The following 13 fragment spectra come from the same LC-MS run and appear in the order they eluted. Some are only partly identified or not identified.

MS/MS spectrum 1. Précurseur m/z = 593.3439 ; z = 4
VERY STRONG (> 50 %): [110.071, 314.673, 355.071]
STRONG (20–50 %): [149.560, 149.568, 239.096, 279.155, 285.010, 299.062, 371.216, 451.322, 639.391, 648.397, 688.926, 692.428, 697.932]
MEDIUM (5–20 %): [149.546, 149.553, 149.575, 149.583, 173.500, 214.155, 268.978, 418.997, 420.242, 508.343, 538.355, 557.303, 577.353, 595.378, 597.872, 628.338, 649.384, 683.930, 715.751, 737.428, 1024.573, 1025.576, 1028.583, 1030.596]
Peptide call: [TMTpro]-K[TMTpro]GEITGTVHM[Oxidation]PSGK[TMTpro]
Posterior probability: 0.90
What each peak is: {"immonium H": 110.071, "y4": 692.428, "b8^2+": 697.932, "y1": 451.322, "b7^2+": 648.397, "b7-H2O^2+": 639.391, "b8-H2O^2+": 688.926, "b6^2+": 597.872, "precursor-CH4SO^4+": 577.353, "y2": 508.343, "y3": 595.378}

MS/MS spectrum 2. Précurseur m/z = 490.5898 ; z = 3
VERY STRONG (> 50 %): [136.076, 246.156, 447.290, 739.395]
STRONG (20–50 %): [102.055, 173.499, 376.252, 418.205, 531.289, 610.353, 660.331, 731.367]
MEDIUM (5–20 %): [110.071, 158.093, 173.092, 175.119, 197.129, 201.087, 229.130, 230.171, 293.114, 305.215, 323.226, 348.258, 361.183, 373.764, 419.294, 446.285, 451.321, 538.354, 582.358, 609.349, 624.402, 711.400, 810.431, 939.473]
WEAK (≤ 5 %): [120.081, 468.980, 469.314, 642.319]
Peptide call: [TMTpro]-AAYEAELGDAR
Posterior probability: 0.99
What each peak is: {"y2": 246.156, "b2": 447.290, "b4": 739.395, "immonium Y": 136.076, "b3": 610.353, "y4": 418.205, "b1": 376.252, "y5": 531.289, "immonium E": 102.055, "y6": 660.331, "y7": 731.367, "y1": 175.119, "b5": 810.431, "cleaved tag": 305.215, "a3": 582.358, "b6": 939.473, "y2-NH3": 229.130, "int(EA)": 201.087, "int(EA-CO)": 173.092, "y1-NH3": 158.093, "a2": 419.294, "a4": 711.400, "y3": 361.183, "int(YE)": 293.114, "a1": 348.258, "y6-H2O": 642.319}

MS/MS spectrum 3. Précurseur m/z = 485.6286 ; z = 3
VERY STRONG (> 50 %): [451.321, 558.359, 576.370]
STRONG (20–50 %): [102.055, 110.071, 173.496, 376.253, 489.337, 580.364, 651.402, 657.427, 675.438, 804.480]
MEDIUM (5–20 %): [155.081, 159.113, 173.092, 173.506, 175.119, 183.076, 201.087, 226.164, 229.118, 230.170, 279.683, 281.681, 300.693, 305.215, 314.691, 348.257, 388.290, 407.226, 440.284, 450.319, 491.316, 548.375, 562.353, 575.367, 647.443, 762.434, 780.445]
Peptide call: [TMTpro]-ALSVEAEK[TMTpro]
Posterior probability: 0.99
What each peak is: {"b3": 576.370, "y1": 451.321, "b3-H2O": 558.359, "b4": 675.438, "b2": 489.337, "b1": 376.253, "immonium E": 102.055, "y2": 580.364, "y3": 651.402, "b5": 804.480, "b4-H2O": 657.427, "cleaved tag": 305.215, "int(EA-CO)": 173.092, "y2-H2O": 562.353, "y2-H2O^2+": 281.681, "a3": 548.375, "int(EA)": 201.087, "y4-H2O": 762.434, "y4": 780.445, "a4": 647.443, "int(EA-H2O)": 183.076, "a1": 348.257, "int(VE)": 229.118, "y1^2+": 226.164}

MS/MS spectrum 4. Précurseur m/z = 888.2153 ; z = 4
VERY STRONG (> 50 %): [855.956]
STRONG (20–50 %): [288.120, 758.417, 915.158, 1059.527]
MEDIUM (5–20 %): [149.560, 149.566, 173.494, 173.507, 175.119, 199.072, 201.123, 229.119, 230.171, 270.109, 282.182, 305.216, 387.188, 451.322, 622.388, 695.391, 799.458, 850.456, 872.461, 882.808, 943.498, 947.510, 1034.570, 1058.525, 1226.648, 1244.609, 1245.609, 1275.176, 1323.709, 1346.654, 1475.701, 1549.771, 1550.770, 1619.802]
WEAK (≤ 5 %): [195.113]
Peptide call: [Acetyl]-SSAVEPPPPPPPESAPSK[TMTpro]PSAAGAGGSSSGNK[TMTpro]
Posterior probability: 0.90
What each peak is: {"y31^4+": 855.956, "b3": 288.120, "y24^3+": 915.158, "y23^3+": 882.808, "y25^3+": 947.510, "b3-H2O": 270.109, "b4": 387.188, "y17^2+": 1034.570, "y22^2+": 1275.176, "y22^3+": 850.456, "y1": 451.322, "y3": 622.388, "y21^2+": 1226.648, "b2-H2O": 199.072, "cleaved tag": 305.216, "y23^2+": 1323.709}

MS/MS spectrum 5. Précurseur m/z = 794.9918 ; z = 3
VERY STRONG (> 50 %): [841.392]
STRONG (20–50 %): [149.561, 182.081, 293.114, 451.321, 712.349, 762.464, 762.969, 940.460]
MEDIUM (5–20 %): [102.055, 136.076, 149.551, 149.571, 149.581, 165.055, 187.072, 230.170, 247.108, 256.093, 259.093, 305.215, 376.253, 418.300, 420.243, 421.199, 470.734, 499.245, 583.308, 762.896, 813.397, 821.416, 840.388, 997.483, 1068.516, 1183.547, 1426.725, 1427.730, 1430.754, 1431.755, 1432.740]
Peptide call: [TMTpro]-DYEEVGADSAEGDDEGEEY
Posterior probability: 0.99
What each peak is: {"b4": 841.392, "b3": 712.349, "b5": 940.460, "y2-H2O": 293.114, "y1": 182.081, "cleaved tag": 305.215, "immonium Y": 136.076, "immonium E": 102.055, "b2": 583.308, "b6": 997.483, "b1": 420.243, "a4": 813.397, "int(AD)": 187.072, "b7": 1068.516, "b8": 1183.547, "int(EE)": 259.093}

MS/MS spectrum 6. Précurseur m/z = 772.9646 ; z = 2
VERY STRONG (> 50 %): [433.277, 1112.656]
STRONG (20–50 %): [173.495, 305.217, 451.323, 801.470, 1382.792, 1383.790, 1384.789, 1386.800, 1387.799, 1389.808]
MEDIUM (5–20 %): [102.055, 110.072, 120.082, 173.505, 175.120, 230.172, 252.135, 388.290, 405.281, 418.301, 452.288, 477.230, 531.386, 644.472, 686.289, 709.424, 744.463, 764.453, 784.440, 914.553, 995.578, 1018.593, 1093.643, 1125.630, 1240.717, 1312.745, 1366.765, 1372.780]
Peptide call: [TMTpro]-QPTLPATMLIR
Posterior probability: 0.90
What each peak is: {"y10": 1112.656, "b1": 433.277, "cleaved tag": 305.217, "y7": 801.470, "y1": 175.120, "a1": 405.281, "b4": 744.463, "precursor-NH3^2+": 764.453, "y8": 914.553, "y7-NH3": 784.440}

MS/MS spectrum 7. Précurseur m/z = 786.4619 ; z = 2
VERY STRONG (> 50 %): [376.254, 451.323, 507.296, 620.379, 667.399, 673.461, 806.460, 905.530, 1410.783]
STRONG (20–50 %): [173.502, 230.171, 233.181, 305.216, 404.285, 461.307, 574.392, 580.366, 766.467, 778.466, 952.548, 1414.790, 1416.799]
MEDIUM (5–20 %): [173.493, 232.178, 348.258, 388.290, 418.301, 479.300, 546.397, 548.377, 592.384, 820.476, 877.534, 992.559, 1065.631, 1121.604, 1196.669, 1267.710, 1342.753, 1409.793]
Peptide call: [TMTpro]-AMLWVSEK[TMTpro]
Posterior probability: 0.99
What each peak is: {"b3": 620.379, "b4": 806.460, "b2": 507.296, "y1": 451.323, "b5": 905.530, "b1": 376.254, "y3": 667.399, "y4": 766.467, "y5": 952.548, "cleaved tag": 305.216, "a4": 778.466, "y2": 580.366, "b7": 1121.604, "y7": 1196.669, "y6": 1065.631, "a1": 348.258, "a3": 592.384, "a2": 479.300, "b6": 992.559, "a5": 877.534}

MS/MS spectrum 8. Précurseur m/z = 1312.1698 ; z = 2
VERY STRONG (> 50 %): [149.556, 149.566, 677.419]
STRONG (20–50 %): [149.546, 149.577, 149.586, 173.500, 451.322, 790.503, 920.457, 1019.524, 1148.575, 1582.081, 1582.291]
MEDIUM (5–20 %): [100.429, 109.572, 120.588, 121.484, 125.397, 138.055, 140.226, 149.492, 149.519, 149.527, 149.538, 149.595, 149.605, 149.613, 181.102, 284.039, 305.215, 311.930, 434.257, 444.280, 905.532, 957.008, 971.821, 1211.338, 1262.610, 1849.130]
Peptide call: [TMTpro]-EVEEEVENPEMVDLPEK[TMTpro]
Posterior probability: 0.99
What each peak is: {"y3": 677.419, "y4": 790.503, "b5": 920.457, "y1": 451.322, "b6": 1019.524, "b7": 1148.575, "b1": 434.257, "b8": 1262.610, "cleaved tag": 305.215, "y5": 905.532}

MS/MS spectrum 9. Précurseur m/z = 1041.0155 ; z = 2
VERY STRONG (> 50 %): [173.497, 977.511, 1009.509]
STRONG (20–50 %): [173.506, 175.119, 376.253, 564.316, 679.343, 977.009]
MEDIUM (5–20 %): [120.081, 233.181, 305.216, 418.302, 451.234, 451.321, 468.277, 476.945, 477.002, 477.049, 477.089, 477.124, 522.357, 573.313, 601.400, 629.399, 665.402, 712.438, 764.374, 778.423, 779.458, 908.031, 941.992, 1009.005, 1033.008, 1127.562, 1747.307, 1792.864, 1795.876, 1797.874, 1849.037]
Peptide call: [TMTpro]-AMSIM[Oxidation]NSFVTDIFER
Posterior probability: 0.60
Competing matches: [TMTpro]-AM[Oxidation]SIMNSFVTDIFER 0.30
What each peak is (first sequence): {"y8-NH3": 1009.509, "y4": 564.316, "b1": 376.253, "y1": 175.119, "y5": 679.343, "cleaved tag": 305.216, "immonium F": 120.081, "y3": 451.234}

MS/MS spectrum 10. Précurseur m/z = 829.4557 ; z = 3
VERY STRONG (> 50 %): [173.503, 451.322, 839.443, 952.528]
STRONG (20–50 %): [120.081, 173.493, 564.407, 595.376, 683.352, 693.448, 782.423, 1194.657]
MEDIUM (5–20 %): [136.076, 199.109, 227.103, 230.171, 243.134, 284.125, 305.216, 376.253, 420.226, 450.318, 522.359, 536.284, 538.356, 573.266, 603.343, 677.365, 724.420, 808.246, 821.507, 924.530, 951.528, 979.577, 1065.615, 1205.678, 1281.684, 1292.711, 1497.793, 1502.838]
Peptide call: [TMTpro]-AC[Carbamidomethyl]FVGLIESPEGTQELK[TMTpro]
Posterior probability: 0.99
What each peak is: {"b5": 839.443, "y1": 451.322, "b6": 952.528, "y2": 564.407, "b4": 782.423, "b3": 683.352, "immonium F": 120.081, "y3": 693.448, "b8": 1194.657, "b2": 536.284, "y8": 1205.678, "b7": 1065.615, "y8^2+": 603.343, "a6": 924.530, "b9": 1281.684, "cleaved tag": 305.216, "b1": 376.253, "int(PEG)": 284.125, "y6": 979.577, "int(PE-CO)": 199.109, "int(IE)": 243.134, "int(PE)": 227.103, "y4": 821.507, "y9": 1292.711}

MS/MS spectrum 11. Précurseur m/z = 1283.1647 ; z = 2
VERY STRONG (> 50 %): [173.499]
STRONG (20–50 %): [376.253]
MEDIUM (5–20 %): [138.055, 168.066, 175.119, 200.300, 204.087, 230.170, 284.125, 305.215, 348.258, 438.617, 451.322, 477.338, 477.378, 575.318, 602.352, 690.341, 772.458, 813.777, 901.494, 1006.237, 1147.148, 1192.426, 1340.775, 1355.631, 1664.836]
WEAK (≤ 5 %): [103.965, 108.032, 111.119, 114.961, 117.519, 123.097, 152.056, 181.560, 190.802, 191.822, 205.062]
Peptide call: [TMTpro]-APEGIEPLVYLC[Carbamidomethyl]QTDTEAVR
Posterior probability: 0.90
What each peak is: {"b1": 376.253, "y5": 575.318, "cleaved tag": 305.215, "a1": 348.258, "y1": 175.119, "y14": 1664.836, "y11": 1355.631, "b6": 901.494, "b5": 772.458, "y6": 690.341, "b3": 602.352, "int(PEG)": 284.125}

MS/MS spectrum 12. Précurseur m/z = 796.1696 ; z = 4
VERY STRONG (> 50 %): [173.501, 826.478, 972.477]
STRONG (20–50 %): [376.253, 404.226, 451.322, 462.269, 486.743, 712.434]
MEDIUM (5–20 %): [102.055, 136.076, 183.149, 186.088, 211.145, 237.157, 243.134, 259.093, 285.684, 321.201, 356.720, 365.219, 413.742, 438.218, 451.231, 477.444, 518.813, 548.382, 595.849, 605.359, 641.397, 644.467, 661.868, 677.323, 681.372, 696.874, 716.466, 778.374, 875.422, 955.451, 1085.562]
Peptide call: [TMTpro]-APPAANPLATMSVELEEALPPTSADGTAR
Posterior probability: 0.90
What each peak is: {"y10": 972.477, "b6": 826.478, "b1": 376.253, "y10^2+": 486.743, "y4": 404.226, "b5": 712.434, "b4": 641.397, "int(PPAAN)": 451.231, "y9": 875.422, "int(EE)": 259.093, "int(PL-CO)": 183.149, "y11": 1085.562, "int(PL)": 211.145, "immonium E": 102.055, "y10-NH3": 955.451, "int(AN)": 186.088, "y7": 677.323, "int(EL)": 243.134, "y8": 778.374, "y9^2+": 438.218}

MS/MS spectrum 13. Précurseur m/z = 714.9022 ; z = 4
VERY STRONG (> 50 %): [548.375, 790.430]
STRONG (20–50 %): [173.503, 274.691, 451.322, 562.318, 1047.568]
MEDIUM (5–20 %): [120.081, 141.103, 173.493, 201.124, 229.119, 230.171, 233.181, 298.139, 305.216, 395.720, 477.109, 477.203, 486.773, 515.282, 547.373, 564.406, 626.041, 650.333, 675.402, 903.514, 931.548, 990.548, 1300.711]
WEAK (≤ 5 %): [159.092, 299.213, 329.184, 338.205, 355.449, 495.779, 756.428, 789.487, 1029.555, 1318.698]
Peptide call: [TMTpro]-EGALDLSGLSAVDTSQLFSIPK[TMTpro]
Posterior probability: 0.90
What each peak is: {"y2": 548.375, "b5": 790.430, "y1": 451.322, "y2^2+": 274.691, "b8": 1047.568, "b3": 562.318, "immonium F": 120.081, "b6": 903.514, "b4": 675.402, "b7": 990.548, "int(LS)": 201.124, "cleaved tag": 305.216, "int(LD)": 229.119, "b11-H2O": 1300.711, "b8-H2O": 1029.555, "int(SQL)": 329.184}

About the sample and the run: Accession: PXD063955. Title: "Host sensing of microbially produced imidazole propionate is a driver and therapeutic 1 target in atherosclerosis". Sample organism: Mus musculus. Digestion of the proteins employed trypsin. Mass spectrometer Orbitrap Fusion, fragmentation HCD.